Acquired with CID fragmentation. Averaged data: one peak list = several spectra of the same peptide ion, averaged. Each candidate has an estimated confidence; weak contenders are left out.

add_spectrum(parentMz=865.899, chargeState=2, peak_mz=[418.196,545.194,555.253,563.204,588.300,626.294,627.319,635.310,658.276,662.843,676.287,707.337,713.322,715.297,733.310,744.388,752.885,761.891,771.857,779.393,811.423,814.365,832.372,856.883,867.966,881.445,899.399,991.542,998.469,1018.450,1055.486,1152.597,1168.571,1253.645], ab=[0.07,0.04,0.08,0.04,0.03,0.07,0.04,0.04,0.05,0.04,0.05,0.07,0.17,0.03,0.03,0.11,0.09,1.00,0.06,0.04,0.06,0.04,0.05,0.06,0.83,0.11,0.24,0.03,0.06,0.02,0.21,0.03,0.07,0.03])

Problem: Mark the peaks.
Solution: y4 = 418.196 | y5 +H = 555.253 | y6 +A = 626.294 | y7 +S = 713.322 | y8 +W = 899.399 | y9 +V = 998.469 | y10 +G = 1055.486 | y11 +L = 1168.571 | y12 2+ +T = 635.310 | y14 2+ +GS = 707.337 | y15 2+ +E = 771.857 | b6 = 563.204 | b7 +L = 676.287 | b8 +G = 733.310 | b9 +V = 832.372 | b10 +W = 1018.450 | b6-H2O = 545.194 | b7-H2O = 658.276 | b8-H2O = 715.297 | b9-H2O = 814.365 | p-H2O 2+ = 856.883

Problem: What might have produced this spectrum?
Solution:
  GMEGSTLGVWSAHGEGR (prob. 99%)

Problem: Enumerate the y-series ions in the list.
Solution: y4, y5, y6, y7, y8, y9, y10, y11, y12, y14 and y15.